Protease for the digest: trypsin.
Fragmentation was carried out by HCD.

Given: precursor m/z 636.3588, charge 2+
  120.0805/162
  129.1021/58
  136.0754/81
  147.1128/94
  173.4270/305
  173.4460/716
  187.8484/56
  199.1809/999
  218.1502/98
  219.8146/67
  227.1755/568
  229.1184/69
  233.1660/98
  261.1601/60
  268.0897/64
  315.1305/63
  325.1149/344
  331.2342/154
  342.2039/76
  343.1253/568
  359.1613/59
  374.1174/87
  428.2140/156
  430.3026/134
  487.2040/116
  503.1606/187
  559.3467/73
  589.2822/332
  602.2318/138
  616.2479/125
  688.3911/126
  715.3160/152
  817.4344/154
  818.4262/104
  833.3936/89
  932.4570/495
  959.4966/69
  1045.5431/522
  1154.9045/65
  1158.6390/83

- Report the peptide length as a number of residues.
  A total of 11 residues.

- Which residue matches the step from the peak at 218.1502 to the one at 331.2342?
  Gap of 113.0840 observed, consistent with residue mass 113.0841 for leucine or isoleucine (L/I).

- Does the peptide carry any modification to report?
  No reportable modification.

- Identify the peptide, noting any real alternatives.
  LLLDEEEVLAK
Reliability: confident
Also possible: -

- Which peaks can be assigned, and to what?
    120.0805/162 ?
  129.1021/58 y1-H2O
  136.0754/81 ?
  147.1128/94 y1
  173.4270/305 ?
  173.4460/716 ?
  187.8484/56 ?
  199.1809/999 a2
  218.1502/98 y2
  219.8146/67 ?
  227.1755/568 b2
  229.1184/69 internal LD
  233.1660/98 ?
  261.1601/60 ?
  268.0897/64 ?
  315.1305/63 ?
  325.1149/344 ?
  331.2342/154 y3
  342.2039/76 internal LLD
  343.1253/568 ?
  359.1613/59 ?
  374.1174/87 internal DEE
  428.2140/156 ?
  430.3026/134 y4
  487.2040/116 internal LDEE
  503.1606/187 internal DEEE
  559.3467/73 y5
  589.2822/332 ?
  602.2318/138 ?
  616.2479/125 ?
  688.3911/126 y6
  715.3160/152 ?
  817.4344/154 y7
  818.4262/104 ?
  833.3936/89 ?
  932.4570/495 y8
  959.4966/69 ?
  1045.5431/522 y9
  1154.9045/65 ?
  1158.6390/83 ?